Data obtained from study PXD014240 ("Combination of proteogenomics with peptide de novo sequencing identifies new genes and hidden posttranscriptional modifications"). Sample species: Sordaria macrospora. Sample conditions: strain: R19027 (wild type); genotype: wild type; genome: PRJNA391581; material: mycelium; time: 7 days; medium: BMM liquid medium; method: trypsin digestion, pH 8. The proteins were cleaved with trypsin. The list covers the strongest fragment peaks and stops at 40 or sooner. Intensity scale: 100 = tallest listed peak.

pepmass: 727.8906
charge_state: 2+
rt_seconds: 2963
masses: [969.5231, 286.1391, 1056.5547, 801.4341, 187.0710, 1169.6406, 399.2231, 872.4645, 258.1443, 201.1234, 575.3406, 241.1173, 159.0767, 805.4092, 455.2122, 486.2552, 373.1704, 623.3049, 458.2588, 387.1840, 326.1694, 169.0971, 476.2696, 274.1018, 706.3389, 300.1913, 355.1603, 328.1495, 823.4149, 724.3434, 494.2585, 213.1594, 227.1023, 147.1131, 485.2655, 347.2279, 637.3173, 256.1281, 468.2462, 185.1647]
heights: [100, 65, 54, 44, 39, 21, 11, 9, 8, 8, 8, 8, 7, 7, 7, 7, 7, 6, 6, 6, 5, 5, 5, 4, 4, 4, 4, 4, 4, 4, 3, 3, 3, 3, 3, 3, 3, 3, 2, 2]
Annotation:
969.5231,y9
286.1391,b3
1056.5547,y10
801.4341,y7
187.0710,b2
1169.6406,y11
399.2231,b4
872.4645,y8
258.1443,a3
201.1234,LS internal
575.3406,y5
159.0767,a2
455.2122,PEVE internal
486.2552,b5
623.3049,PAPEVE internal
458.2588,y4-H2O
326.1694,PEV internal
169.0971,PA internal
476.2696,y4
300.1913,VLS internal
494.2585,PAPEV internal
213.1594,VL internal
227.1023,PE internal
147.1131,y1
485.2655,y9^2+
347.2279,y3
256.1281,SPA internal
468.2462,b5-H2O
185.1647,VL-CO internal
Best hit: DAVLSPAPEVETVK (firm, 99%)
Precursor mass error: +0.2 ppm; Explained intensity: 89%; Taxon: Sordaria macrospora; Neutral mass: 1453.767 Da